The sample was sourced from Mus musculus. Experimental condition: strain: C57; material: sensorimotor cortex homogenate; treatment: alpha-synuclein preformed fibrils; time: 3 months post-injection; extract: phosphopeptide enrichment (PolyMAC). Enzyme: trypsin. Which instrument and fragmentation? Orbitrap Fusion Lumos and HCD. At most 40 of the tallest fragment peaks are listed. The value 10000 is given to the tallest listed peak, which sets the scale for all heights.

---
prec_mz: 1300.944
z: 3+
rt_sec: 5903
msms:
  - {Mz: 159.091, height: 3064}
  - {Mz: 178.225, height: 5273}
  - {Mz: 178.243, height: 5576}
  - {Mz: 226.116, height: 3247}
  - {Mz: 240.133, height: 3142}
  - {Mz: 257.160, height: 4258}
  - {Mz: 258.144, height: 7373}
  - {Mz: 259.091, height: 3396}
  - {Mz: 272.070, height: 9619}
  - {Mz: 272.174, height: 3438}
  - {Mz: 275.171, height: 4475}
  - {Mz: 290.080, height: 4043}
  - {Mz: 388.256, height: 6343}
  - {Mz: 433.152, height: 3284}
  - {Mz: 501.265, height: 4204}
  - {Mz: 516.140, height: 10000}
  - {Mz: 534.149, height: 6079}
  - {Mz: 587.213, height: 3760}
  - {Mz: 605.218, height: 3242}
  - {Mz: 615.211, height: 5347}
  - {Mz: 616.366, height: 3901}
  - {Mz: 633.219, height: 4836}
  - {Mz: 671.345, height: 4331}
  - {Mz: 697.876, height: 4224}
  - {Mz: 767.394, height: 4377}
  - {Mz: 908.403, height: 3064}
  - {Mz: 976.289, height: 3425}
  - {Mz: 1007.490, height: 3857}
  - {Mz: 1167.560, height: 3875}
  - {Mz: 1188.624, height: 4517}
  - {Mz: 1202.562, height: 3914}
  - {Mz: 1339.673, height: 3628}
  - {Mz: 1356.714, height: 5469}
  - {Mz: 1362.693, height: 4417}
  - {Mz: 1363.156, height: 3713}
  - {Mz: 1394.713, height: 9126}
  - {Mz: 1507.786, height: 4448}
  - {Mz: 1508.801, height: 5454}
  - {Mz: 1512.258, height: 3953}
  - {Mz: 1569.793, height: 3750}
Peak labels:
- 275.171: y2 +QK
- 388.256: y3 +L
- 616.366: y5 +EV
- 290.080: b2 +EC(+57.02)
- 534.149: b4 +ED
- 633.219: b5 +V
- 257.160: y2-18
- 258.144: y2-17
- 272.070: b2-18
- 516.140: b4-18
- 615.211: b5-18
- 259.091: int. EE
- 433.152: int. MDW
- 159.091: Imm-W
Possible peptides:
1) EC(+57.02)EDVMDWINDKEAIVTSEELGQDLEHVEVLQK - highly likely
Monoisotopic mass: 3899.8081 Da | Bond coverage: 6 of 32 | Source protein: Spectrin alpha chain, non-erythrocytic 1 (Sptan1, P16546) | Residues: 157-189 | Precursor neutral mass: 3899.810 Da | Stretches of unproven order: E1-C2, E3-D4, M6-V28, E29-V30, Q32-K33